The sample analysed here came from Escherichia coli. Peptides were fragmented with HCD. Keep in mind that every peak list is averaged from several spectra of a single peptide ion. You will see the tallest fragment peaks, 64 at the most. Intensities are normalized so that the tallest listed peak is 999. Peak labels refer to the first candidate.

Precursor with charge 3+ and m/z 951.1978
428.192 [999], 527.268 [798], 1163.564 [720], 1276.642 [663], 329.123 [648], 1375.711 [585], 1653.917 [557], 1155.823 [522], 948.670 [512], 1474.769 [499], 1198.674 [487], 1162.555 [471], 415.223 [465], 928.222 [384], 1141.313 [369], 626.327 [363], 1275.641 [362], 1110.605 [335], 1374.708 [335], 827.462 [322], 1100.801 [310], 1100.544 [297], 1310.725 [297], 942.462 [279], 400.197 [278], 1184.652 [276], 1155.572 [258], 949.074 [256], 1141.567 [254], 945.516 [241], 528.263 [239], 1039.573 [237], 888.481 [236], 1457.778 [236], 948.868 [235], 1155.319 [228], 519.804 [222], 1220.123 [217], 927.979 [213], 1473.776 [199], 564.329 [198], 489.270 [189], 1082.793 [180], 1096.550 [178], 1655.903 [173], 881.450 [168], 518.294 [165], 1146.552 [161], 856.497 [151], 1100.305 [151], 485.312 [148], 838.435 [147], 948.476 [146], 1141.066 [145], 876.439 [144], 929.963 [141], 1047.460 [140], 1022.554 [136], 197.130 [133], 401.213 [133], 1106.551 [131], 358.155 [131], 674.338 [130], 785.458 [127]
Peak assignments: 485.31 (b(5)) | 519.80 (b(12)-18(2+)) | 564.33 (b(13)(2+)) | 785.46 (b(9)) | 827.46 (y(16)(2+)) | 856.50 (b(10)) | 945.52 (p-17(3+)) | 1022.55 (y(10)-17) | 1039.57 (y(10)) | 1110.61 (y(11)) | 1198.67 (b(14)) | 1310.73 (y(13)) | 1457.78 (y(14)) | 1653.92 (y(16))
Ranking: {"KATLATGAAATVAAPVFSLANSGGPRPQVK": "90%"}
Mods: none; Molecular formula: C126H211N37O38; Share of listed intensity explained: 19%; Bonds covered: 9 of 29; Protein match: DNA translocase FtsK (ftsK, P46889); Protein's organism: Escherichia coli; Order taken from the database: K1-A5, T6-A9, T11-A13, P15-V16, S18-L19, N21-K30